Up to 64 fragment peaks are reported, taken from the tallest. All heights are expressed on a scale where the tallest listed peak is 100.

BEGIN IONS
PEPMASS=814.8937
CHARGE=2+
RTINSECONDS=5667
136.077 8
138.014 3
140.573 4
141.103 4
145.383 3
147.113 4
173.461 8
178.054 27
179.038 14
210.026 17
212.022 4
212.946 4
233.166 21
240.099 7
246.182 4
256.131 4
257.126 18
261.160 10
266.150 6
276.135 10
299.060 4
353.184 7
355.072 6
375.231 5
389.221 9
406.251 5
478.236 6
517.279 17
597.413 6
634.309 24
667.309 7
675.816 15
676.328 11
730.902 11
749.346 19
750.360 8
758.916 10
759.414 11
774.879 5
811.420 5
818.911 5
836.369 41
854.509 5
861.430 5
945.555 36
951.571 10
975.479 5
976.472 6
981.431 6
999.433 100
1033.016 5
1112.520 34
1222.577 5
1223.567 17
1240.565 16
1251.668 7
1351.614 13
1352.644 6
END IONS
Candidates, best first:
1. LFQQIYSDGSDEVK (prob. 0.99)
Precursor error: -0.1 ppm | From protein: Protein SGT1 homolog (SUGT1, Q9Y2Z0) | Protein positions: 312-325 | Protein's organism: Homo sapiens
Peak annotations: [(136.077, "imm(Y)"), (147.113, "y1+"), (233.166, "a2+"), (246.182, "y2+"), (257.126, "int QQ"), (261.160, "b2+"), (276.135, "int FQ"), (375.231, "y3+"), (389.221, "b3+"), (517.279, "b4+"), (634.309, "y6+"), (675.816, "y12-H2O++"), (749.346, "y7+"), (836.369, "y8+"), (981.431, "y9-H2O+"), (999.433, "y9+"), (1112.520, "y10+"), (1222.577, "y11-H2O+"), (1223.567, "y11-NH3+"), (1240.565, "y11+"), (1351.614, "y12-NH3+")]

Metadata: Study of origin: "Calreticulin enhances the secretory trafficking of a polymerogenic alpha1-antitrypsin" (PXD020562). Taxon: Homo sapiens. Sample details: strain: Huh7.5; material: hepatoma cells; treatment: transfected with eYFP-ATZ; extract: GFP-Trap pull-down of eYFP-ATZ. The protease used was trypsin. Precursors were fragmented using HCD.